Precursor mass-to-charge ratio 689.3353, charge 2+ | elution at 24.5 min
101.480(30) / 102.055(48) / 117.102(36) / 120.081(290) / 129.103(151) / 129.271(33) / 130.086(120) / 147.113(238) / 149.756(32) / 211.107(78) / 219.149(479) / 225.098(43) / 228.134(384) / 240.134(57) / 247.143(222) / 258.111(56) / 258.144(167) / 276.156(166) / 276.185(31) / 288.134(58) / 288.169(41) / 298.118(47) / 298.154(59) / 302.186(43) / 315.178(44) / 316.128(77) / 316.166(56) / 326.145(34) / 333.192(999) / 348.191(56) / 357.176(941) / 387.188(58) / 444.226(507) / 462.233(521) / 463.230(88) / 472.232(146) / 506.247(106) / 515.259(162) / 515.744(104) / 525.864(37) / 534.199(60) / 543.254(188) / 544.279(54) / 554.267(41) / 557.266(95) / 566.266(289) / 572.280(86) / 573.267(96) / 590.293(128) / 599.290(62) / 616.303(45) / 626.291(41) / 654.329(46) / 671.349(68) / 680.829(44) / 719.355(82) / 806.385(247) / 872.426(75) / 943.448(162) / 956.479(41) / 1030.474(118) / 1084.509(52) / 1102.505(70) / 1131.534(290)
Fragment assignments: 102.055 imm(E); 120.081 imm(F); 129.103 y1-H2O; 130.086 y1-NH3; 147.113 y1; 219.149 a2; 225.098 internal-SH; 247.143 b2; 258.144 y2-H2O; 276.156 y2; 326.145 internal-TSH; 348.191 b3; 387.188 b7++; 463.230 y8-H2O++; 472.232 y8++; 506.247 y4; 515.744 y9++; 543.254 b10-NH3++; 554.267 b5-H2O; 557.266 y10-H2O++; 566.266 y10++; 572.280 b5; 680.829 precursor-NH3++; 719.355 y6; 806.385 y7; 872.426 b8; 943.448 y8; 1030.474 y9; 1084.509 b10-H2O; 1102.505 b10; 1131.534 y10
Potential peptides:
1. FVTSHSNVTEEK: 0.99
Mods: none | Share of listed intensity explained: 47% | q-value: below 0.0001 | Species: Bacillus atrophaeus

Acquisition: The sample was obtained from Bacillus atrophaeus ATCC 9372. The digest was prepared with trypsin. Instrument for these spectra: Q Exactive HF.